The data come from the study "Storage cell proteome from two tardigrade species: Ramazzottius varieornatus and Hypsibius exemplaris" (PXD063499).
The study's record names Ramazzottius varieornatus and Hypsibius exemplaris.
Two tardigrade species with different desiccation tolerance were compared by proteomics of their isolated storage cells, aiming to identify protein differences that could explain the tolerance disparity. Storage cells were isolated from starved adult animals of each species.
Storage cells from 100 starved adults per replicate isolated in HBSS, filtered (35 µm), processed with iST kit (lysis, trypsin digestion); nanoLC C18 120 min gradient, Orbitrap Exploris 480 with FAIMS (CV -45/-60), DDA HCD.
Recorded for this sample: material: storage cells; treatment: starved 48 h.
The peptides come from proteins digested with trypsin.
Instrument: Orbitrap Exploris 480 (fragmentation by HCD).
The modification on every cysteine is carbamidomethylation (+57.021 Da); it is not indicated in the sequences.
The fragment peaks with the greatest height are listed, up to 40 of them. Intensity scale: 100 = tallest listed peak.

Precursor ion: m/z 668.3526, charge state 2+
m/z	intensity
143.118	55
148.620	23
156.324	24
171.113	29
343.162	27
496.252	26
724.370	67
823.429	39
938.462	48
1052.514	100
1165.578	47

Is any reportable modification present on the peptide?
No, none to report.

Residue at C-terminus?
Arginine (R)

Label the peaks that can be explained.
a2 143.118
b2 171.113
int(IND) 343.162
y4 496.252
y6 724.370
y7 823.429
y8 938.462
y9 1052.514
y10 1165.578

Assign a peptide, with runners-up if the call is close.
  AVINDVLDSSFR 99%

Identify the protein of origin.
Protein phosphatase 1E (BV898_04924, A0A1W0X147, Hypsibius exemplaris), residues 165 to 176.

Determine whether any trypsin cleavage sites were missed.
None present.

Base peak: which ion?
m/z 1052.514 represents y9, namely the last 9 residues (NDVLDSSFR), charge 1+.

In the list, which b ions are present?
b2.